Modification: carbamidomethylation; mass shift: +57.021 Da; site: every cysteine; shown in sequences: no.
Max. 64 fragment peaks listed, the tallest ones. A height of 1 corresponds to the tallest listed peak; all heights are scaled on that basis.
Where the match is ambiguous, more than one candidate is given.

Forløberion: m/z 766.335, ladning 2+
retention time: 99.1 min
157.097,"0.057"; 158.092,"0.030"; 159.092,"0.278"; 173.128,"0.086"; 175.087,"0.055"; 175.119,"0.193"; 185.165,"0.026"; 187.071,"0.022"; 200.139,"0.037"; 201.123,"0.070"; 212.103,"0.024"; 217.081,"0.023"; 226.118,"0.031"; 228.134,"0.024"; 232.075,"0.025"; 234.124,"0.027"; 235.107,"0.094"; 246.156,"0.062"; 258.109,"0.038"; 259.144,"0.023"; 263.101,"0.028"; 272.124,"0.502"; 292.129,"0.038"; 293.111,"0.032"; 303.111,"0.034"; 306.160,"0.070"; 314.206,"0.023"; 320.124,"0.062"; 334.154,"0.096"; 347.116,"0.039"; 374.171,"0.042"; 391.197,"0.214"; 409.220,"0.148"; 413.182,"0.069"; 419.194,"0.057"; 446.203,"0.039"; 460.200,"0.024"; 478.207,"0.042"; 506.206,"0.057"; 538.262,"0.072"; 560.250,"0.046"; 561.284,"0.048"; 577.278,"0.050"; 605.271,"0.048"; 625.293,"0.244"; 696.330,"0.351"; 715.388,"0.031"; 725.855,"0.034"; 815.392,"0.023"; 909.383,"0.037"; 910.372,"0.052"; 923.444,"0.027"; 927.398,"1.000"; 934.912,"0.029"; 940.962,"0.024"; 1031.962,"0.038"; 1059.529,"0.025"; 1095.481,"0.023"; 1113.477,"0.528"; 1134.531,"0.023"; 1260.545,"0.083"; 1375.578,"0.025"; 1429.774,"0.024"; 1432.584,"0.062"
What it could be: {"VGDFWCAASEYAR": "99%"}
PTMs: only the fixed ones
Formula: C68H94N18O21S
Share of listed intensity explained: 80%
Bond coverage: 11 of 12
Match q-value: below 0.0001
Species: Ruegeria pomeroyi
Measured neutral mass: 1530.655 Da
Annotated peaks: 157.097 b2, 158.092 y1-NH3, 159.092 imm(W), 175.119 y1, 217.081 int. SE, 232.075 int. CA, 235.107 int. YA, 246.156 y2, 263.101 int. DF, 272.124 b3, 293.111 int. EY, 303.111 int. CAA, 306.160 int. FW-CO, 320.124 int. GDF, 334.154 int. FW, 347.116 int. WC, 391.197 a4, 409.220 y3, 419.194 b4, 506.206 int. GDFW, 538.262 y4, 577.278 a5, 605.271 b5, 625.293 y5, 696.330 y6, 909.383 y8-H2O, 910.372 y8-NH3, 927.398 y8, 1113.477 y9, 1260.545 y10, 1375.578 y11, 1432.584 y12

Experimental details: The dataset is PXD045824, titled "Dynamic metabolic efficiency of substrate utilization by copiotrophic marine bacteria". The study's record names Alteromonas macleodii and Ruegeria pomeroyi DSS-3. The protease used was trypsin. Note that the instrument was Orbitrap Fusion.